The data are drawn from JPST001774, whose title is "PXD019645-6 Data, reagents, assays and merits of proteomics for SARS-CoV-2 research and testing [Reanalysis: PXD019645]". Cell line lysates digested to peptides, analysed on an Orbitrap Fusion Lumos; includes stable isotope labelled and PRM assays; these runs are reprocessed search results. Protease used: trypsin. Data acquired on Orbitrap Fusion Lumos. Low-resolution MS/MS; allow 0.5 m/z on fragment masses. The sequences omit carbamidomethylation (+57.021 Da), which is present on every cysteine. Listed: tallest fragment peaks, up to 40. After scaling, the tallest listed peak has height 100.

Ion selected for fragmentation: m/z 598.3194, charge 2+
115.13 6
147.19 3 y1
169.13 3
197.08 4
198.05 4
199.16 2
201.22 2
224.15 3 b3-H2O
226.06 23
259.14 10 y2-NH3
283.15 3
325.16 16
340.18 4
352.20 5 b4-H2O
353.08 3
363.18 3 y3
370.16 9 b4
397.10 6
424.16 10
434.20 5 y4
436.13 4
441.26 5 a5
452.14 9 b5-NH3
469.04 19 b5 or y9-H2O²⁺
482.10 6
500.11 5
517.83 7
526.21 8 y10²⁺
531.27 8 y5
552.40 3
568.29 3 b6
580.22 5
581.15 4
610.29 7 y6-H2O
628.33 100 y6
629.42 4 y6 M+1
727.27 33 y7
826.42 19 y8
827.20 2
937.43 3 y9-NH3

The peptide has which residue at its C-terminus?
Residue: lysine (K).

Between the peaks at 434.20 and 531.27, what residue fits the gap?
The match is proline (P): gap 97.07, residue mass 97.05.

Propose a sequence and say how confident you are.
SGPQVVPPASEK, firm